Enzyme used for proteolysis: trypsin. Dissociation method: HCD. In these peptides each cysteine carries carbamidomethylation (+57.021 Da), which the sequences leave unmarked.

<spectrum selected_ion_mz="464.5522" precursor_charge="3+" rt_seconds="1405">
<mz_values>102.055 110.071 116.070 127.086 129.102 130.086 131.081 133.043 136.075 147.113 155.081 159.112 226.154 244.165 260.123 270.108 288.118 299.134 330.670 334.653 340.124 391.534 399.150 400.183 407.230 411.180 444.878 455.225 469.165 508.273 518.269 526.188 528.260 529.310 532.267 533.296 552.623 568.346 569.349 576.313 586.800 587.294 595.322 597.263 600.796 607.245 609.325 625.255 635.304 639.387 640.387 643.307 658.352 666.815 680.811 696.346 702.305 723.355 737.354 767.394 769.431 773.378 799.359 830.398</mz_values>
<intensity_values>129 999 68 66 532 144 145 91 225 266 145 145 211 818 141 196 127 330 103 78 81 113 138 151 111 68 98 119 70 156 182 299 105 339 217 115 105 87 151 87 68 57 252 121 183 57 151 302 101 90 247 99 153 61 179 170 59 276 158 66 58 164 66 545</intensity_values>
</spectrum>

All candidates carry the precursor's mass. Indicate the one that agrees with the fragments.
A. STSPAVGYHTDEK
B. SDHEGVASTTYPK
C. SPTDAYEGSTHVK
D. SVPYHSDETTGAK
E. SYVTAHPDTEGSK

Candidate B: SDHEGVASTTYPK. The counts of b and y ions that match are 1 for A, 11 for B, 1 for C, 1 for D and 1 for E.

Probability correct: 0.99
Peak annotations:
m/z 102.055: E immonium
m/z 110.071: H immonium
m/z 129.102: y1-H2O
m/z 130.086: y1-NH3
m/z 136.075: Y immonium
m/z 147.113: y1
m/z 226.154: y2-H2O
m/z 244.165: y2
m/z 260.123: internal AST
m/z 340.124: b3
m/z 407.230: y3
m/z 469.165: b4
m/z 508.273: y4
m/z 526.188: b5
m/z 597.263: a6
m/z 607.245: b6-H2O
m/z 609.325: y5
m/z 625.255: b6
m/z 696.346: y6
m/z 767.394: y7